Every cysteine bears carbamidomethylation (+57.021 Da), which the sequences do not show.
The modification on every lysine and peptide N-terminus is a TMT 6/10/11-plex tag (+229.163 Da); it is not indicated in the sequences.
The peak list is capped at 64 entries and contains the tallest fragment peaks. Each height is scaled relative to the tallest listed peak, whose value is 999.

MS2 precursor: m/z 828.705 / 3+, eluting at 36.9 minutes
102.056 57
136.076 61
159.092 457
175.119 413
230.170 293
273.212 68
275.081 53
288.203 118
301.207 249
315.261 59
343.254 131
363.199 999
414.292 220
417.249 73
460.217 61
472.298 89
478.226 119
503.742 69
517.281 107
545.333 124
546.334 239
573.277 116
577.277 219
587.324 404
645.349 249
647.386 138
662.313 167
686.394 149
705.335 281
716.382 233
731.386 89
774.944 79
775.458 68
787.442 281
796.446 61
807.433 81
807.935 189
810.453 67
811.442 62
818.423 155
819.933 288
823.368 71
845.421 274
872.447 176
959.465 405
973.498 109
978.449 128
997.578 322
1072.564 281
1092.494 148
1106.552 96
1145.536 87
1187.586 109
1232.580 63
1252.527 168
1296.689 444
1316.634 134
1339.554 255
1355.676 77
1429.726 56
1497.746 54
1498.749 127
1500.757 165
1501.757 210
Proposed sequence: ESAQAENWSCNCIQCELR
Chance of being right: 99%
Modified residues: only the fixed ones
Formula: C97[13C]4H159N30[15N]O36S3
Calculated monoisotopic mass: 2483.0831 Da
Share of listed intensity explained: 37%
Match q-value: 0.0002
Precursor neutral mass: 2483.093 Da
What each peak is: 159.09 imm(W), 175.12 y1, 959.47 b7, 230.17 whole tag, 705.34 y5, 845.42 b6, 1339.55 y10, 645.35 b4, 716.38 b5, 577.28 y4, 1252.53 y9, 818.42 y6, 1092.49 y8, 978.45 y7, 288.20 y2, 517.28 b3, 1145.54 b8, 417.25 y3, 1232.58 b9, 102.06 imm(E)

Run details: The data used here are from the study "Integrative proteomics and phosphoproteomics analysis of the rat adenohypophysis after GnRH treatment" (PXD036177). Biological source: Rattus norvegicus. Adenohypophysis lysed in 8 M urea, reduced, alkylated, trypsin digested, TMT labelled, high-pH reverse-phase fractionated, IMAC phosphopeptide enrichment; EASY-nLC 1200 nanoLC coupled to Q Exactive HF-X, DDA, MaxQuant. Conditions of this sample: material: adenohypophysis; multiplexed conditions: negative control and GnRH (gonadorelin) treated. For digestion, trypsin was used. Fragmentation technique: HCD.